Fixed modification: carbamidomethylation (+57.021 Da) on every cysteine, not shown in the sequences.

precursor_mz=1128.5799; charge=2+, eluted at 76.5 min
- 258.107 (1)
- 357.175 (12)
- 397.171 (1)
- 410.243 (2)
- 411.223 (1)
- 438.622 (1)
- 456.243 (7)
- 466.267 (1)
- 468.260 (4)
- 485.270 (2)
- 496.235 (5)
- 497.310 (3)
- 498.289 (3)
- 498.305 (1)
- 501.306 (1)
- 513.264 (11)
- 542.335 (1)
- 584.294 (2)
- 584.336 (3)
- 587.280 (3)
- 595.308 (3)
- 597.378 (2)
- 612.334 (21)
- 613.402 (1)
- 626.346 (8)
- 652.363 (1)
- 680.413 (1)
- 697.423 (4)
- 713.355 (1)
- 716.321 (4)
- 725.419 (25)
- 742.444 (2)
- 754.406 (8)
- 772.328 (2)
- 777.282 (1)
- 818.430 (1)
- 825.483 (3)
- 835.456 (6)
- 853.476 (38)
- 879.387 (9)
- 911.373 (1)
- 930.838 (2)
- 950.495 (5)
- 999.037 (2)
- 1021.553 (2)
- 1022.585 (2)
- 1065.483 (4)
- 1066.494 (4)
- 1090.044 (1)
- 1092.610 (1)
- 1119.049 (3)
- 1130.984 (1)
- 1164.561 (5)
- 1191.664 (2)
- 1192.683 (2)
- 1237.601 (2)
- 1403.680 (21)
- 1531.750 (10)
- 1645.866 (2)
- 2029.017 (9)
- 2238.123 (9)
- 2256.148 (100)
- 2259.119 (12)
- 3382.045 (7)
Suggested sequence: VQEVGVLQPAAVSVYEYYNK
Chance of being right: 0.99
Intensity explained: 77%
Backbone bonds with an ion: 13 of 19
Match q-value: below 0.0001
Residues the ladder does not order: V1-Q2, P9-A10, S13-V14, Y17-K20
Interpreted peaks:
- 258.107 (1) "int(QE)"
- 357.175 (12) "b3"
- 397.171 (1) "?"
- 410.243 (2) "?"
- 411.223 (1) "?"
- 438.622 (1) "?"
- 456.243 (7) "b4"
- 466.267 (1) "?"
- 468.260 (4) "?"
- 485.270 (2) "a5"
- 496.235 (5) "b5-NH3"
- 497.310 (3) "?"
- 498.289 (3) "?"
- 498.305 (1) "?"
- 501.306 (1) "?"
- 513.264 (11) "b5"
- 542.335 (1) "?"
- 584.294 (2) "?"
- 584.336 (3) "a6"
- 587.280 (3) "y4"
- 595.308 (3) "b6-NH3"
- 597.378 (2) "?"
- 612.334 (21) "b6"
- 613.402 (1) "?"
- 626.346 (8) "?"
- 652.363 (1) "?"
- 680.413 (1) "?"
- 697.423 (4) "a7"
- 713.355 (1) "?"
- 716.321 (4) "y5"
- 725.419 (25) "b7"
- 742.444 (2) "?"
- 754.406 (8) "?"
- 772.328 (2) "?"
- 777.282 (1) "?"
- 818.430 (1) "?"
- 825.483 (3) "a8"
- 835.456 (6) "b8-H2O"
- 853.476 (38) "b8"
- 879.387 (9) "y6"
- 911.373 (1) "?"
- 930.838 (2) "?"
- 950.495 (5) "y17^2+"
- 999.037 (2) "?"
- 1021.553 (2) "b10"
- 1022.585 (2) "?"
- 1065.483 (4) "y8"
- 1066.494 (4) "y8 13C"
- 1090.044 (1) "?"
- 1092.610 (1) "b11"
- 1119.049 (3) "?"
- 1130.984 (1) "?"
- 1164.561 (5) "y9"
- 1191.664 (2) "b12"
- 1192.683 (2) "?"
- 1237.601 (2) "?"
- 1403.680 (21) "y12"
- 1531.750 (10) "y13"
- 1645.866 (2) "?"
- 2029.017 (9) "y18"
- 2238.123 (9) "?"
- 2256.148 (100) "precursor"
- 2259.119 (12) "?"
- 3382.045 (7) "?"

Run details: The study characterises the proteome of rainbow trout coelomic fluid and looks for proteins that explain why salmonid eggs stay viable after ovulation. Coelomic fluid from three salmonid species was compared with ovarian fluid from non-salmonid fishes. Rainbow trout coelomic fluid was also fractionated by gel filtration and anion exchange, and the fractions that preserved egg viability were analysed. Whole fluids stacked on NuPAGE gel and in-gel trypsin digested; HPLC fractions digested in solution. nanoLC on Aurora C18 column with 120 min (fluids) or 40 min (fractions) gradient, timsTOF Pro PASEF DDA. enzyme=trypsin. Mass spectrometer: timsTOF Pro.